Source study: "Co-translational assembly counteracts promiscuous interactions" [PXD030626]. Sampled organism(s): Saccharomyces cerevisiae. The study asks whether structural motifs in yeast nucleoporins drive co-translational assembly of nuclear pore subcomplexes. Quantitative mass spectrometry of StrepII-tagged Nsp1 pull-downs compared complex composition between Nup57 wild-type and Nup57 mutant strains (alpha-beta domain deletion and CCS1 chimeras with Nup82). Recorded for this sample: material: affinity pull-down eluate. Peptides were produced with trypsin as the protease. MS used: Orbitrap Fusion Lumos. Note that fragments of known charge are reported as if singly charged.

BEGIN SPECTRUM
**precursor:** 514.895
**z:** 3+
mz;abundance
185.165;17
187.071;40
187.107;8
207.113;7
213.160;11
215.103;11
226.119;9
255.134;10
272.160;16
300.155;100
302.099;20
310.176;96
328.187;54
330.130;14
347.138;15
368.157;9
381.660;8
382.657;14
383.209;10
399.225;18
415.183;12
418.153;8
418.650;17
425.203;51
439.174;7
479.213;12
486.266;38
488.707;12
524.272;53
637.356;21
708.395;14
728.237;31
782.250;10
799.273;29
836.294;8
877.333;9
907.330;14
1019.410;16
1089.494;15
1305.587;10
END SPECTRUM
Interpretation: YGSFIVDALVDYK plus an iron(III) ion in place of three protons (+52.911 Da), site not determined - 0.40; else none of these - 0.60
Measured neutral mass: 1541.663 Da
Matched peaks:
  310.176 y2
  328.187 int LVD
  399.225 int ALVD
  425.203 y3
  524.272 y4
  637.356 y5
  708.395 y6
  1019.410 b9